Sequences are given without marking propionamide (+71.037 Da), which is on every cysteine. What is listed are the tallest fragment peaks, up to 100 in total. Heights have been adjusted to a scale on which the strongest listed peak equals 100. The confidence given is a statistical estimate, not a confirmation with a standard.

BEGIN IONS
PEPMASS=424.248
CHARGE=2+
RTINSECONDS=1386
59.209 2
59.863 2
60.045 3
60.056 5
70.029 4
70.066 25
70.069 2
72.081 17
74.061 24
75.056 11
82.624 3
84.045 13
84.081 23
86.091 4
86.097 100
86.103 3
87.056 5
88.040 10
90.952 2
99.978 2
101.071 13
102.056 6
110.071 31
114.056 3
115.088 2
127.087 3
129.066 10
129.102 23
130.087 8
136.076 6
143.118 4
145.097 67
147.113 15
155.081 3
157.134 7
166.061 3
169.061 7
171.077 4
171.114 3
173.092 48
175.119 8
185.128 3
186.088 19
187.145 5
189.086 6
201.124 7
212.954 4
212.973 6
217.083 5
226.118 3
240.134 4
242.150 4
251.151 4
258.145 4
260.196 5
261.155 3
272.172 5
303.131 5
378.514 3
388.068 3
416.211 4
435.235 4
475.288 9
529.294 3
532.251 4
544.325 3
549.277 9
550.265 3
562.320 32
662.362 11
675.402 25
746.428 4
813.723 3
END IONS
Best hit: TAISTNIK - 0.99
PTMs: none
Molecular formula: C36H66N10O13
Theoretical neutral mass: 846.4811 Da
Share of listed intensity explained: 57%
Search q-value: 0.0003
Order not fixed by the main ion series: T1-A2, T5-N6
Identified fragments: immonium L/I = 86.097; a2 = 145.097; b2 = 173.092; y5 = 562.320; y6 = 675.402; a1 = 74.061; immonium K-NH3 = 84.081; y1-H2O = 129.102; y1 = 147.113; y4 = 475.288; y1-NH3 = 130.087; internal IS = 201.124; internal AI-CO = 157.134; internal ST = 189.086; immonium N = 87.056; y2 = 260.196; internal STN = 303.131; internal ST-H2O = 171.077; internal ISTN = 416.211; b2-H2O = 155.081; internal AI = 185.128; immonium S = 60.045

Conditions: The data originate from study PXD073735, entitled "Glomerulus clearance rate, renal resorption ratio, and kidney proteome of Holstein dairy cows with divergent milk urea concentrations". Source organism: Bos taurus. Sample details: strain: German Holstein; material: kidney cortex and medulla; medium: total mixed ration, 15% crude protein. Enzyme used for proteolysis: trypsin. MS instrument: Q Exactive HF.